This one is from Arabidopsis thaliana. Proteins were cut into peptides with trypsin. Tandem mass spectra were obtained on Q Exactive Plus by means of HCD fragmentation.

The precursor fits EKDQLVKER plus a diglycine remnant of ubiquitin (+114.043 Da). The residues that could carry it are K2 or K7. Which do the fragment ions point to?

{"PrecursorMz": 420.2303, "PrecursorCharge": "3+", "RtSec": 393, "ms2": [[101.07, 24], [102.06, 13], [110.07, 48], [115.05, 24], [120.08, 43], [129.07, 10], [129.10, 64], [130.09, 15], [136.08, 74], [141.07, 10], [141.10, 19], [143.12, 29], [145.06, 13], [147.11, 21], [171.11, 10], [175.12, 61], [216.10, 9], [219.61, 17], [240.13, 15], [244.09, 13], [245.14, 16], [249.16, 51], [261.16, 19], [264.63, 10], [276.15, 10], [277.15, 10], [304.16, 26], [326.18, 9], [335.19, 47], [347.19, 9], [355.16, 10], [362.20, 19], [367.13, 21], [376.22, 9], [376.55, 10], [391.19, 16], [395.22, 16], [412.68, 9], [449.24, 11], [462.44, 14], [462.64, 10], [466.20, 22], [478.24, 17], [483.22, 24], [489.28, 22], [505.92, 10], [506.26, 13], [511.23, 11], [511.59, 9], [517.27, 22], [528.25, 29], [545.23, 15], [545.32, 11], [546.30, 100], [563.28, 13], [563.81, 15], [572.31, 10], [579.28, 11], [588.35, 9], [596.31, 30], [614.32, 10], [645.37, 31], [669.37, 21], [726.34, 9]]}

Result: site K7, EKDQLVK[+114.0429]ER. Checked against y3 at 546.30, b5 at 614.32 and y4 at 645.37: K7 fits, no fit for K2.

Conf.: 99%
Fragment assignments: 101.07: Imm-Q, 102.06: a1, 175.12: y1, 240.13: b2-H2O, 304.16: y2, 355.16: b3-H2O, 483.22: b4-H2O, 546.30: y3, 596.31: b5-H2O, 614.32: b5, 645.37: y4